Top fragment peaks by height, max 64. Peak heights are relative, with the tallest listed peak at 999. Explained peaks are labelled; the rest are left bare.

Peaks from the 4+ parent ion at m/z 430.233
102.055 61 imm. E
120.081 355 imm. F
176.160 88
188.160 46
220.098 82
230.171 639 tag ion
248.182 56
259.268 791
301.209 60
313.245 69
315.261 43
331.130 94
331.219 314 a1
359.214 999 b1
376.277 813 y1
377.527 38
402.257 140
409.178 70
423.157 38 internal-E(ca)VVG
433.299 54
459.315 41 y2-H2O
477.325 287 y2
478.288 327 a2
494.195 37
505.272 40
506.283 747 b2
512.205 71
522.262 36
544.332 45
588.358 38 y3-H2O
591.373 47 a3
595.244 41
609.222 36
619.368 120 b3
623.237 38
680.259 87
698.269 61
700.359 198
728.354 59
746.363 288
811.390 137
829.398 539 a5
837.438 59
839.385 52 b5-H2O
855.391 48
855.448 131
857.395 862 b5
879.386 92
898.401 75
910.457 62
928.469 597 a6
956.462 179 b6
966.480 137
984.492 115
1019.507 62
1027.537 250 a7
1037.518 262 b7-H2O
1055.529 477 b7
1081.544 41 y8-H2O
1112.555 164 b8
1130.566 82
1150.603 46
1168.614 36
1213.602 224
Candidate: (tmt)-EFLAEVVGETK(tmt) and a calcium ion in place of two protons (+37.947 Da), position not fixed by the fragments (prob. 0.90)

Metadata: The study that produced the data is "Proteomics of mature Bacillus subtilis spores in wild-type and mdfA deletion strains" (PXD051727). The sample comes from Bacillus subtilis PY79. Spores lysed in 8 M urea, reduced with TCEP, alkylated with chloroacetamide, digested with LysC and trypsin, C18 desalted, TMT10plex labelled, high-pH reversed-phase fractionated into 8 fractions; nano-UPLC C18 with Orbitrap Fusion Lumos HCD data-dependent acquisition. Conditions of this sample: strain: PY79; material: mature spores; extract: high pH reversed-phase peptide fraction; fraction: 4. Proteolysis: trypsin.